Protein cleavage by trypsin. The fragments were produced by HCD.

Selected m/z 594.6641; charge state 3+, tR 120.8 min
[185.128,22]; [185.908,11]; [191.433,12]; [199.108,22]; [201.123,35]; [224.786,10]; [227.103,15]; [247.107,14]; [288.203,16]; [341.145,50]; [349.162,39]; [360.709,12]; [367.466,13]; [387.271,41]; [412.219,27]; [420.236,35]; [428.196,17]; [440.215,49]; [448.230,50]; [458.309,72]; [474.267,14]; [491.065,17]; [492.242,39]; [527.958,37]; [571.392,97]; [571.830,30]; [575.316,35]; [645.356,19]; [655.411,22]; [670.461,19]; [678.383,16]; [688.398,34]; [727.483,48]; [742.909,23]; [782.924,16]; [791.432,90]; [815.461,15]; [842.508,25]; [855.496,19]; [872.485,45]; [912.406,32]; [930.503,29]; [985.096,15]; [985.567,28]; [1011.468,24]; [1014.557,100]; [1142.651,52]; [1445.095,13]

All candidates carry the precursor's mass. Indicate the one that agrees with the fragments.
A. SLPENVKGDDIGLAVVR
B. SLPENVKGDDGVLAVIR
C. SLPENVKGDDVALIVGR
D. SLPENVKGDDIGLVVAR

B

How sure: very strong, 99%
Explained peaks: 185.128 -> int(LA) | 199.108 -> int(PE-28) | 201.123 -> b2 | 227.103 -> int(PE) | 288.203 -> y2 | 341.145 -> int(PEN) | 387.271 -> y3 | 440.215 -> int(PENV) | 458.309 -> y4 | 527.958 -> y15(3+) | 571.392 -> y5 | 571.830 -> y11(2+) | 670.461 -> y6 | 678.383 -> y13(2+) | 727.483 -> y7 | 742.909 -> y14(2+) | 782.924 -> y15-17(2+) | 791.432 -> y15(2+) | 842.508 -> y8 | 1014.557 -> y10 | 1142.651 -> y11